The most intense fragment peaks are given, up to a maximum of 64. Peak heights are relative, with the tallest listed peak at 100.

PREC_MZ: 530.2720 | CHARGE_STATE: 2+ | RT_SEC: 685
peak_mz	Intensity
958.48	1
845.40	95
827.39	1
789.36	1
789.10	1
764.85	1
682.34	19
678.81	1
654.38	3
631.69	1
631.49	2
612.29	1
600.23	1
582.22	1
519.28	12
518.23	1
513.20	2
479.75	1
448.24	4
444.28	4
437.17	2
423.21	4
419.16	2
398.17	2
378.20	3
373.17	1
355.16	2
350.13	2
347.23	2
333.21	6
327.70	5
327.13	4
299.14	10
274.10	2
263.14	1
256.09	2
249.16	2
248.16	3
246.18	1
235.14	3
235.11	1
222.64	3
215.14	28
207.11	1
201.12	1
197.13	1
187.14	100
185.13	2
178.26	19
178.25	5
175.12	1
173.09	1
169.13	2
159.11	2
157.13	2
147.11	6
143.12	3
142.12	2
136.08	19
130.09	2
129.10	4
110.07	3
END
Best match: TIYYADSVK
Posterior probability: 0.99
Calculated mass: 1058.5284 Da
Precursor mass error: +1.0 ppm
Share of listed intensity explained: 80%
Bonds covered: 8 of 8
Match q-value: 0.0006
Protein's organism: Homo sapiens
Measured neutral mass: 1058.529 Da
Termini: one end was not made by the enzyme
Order not shown by the fragments: none
Fragment matches: 187.14: a2, 845.40: y7, 215.14: b2, 682.34: y6, 136.08: Imm-Y, 519.28: y5, 299.14: internal YY-CO, 333.21: y3, 147.11: y1, 327.13: internal YY, 129.10: y1-H2O, 448.24: y4, 423.21: y7^2, 378.20: b3, 130.09: y1-NH3, 350.13: internal YAD, 274.10: internal ADS, 256.09: internal ADS-H2O, 513.20: internal YYAD, 437.17: internal YADS, 398.17: internal YYA, 246.18: y2, 373.17: internal ADSV, 235.11: internal YA, 197.13: b2-H2O, 207.11: internal YA-CO, 958.48: y8, 479.75: y8^2

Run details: The analysed material came from Homo sapiens. Experimental condition: material: blood plasma IgG; clinical group: healthy control. Protein digestion was performed with trypsin. The spectra come from Orbitrap Fusion Lumos, and fragmentation was by HCD.